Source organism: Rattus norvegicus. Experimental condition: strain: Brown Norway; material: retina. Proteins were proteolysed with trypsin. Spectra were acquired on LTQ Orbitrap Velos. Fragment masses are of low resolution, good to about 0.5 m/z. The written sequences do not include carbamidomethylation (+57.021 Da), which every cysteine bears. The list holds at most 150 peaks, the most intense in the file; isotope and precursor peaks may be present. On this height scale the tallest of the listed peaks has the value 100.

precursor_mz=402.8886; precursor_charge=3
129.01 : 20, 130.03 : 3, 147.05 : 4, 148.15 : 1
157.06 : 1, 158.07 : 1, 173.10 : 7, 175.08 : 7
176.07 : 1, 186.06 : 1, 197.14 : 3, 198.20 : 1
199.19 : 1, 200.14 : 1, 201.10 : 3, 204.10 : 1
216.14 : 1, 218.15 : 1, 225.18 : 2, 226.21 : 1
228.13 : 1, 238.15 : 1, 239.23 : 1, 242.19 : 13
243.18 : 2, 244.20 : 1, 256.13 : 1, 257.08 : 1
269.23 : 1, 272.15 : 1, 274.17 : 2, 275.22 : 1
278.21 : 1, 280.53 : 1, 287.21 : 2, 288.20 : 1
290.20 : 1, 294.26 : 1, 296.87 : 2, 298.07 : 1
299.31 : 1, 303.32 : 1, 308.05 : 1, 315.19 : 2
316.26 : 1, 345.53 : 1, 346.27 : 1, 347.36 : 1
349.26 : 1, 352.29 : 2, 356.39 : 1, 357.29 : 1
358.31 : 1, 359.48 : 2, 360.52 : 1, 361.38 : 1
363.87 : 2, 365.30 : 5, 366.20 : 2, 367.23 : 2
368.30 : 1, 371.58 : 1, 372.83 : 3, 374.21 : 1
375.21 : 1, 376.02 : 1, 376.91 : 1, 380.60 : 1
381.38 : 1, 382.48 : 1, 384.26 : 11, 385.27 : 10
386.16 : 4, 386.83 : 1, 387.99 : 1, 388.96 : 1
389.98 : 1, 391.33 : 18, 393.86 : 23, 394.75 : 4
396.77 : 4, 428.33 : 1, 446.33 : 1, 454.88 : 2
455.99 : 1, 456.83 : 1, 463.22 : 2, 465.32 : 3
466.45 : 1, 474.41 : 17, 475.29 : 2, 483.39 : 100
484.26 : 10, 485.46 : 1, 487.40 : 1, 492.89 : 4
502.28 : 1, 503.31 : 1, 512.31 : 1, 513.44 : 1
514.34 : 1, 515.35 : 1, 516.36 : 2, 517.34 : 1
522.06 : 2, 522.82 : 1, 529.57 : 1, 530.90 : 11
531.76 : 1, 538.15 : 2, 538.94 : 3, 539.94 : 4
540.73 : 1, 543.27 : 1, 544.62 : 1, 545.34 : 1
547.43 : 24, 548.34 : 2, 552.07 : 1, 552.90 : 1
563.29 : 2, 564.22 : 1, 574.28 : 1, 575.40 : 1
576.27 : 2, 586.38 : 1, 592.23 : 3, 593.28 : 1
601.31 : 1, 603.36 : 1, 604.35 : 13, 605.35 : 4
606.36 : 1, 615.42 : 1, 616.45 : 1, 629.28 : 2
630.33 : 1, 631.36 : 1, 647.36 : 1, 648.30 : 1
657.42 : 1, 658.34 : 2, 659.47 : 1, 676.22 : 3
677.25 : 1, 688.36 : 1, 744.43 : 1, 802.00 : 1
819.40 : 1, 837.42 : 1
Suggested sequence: LKGTSKENAMK
Match confidence: 0.99
Mods: none
Matched intensity: 46%
Fragment annotation:
129.01,y1-H2O
147.05,y1
175.08,y3(2+)
242.19,b2
372.83,b7(2+)
454.88,y8(2+)
463.22,y4
465.32,b9(2+)
474.41,y9-H2O(2+)
483.39,y9(2+)
530.90,b10(2+)
547.43,y10(2+)
592.23,y5
593.28,y5 M+1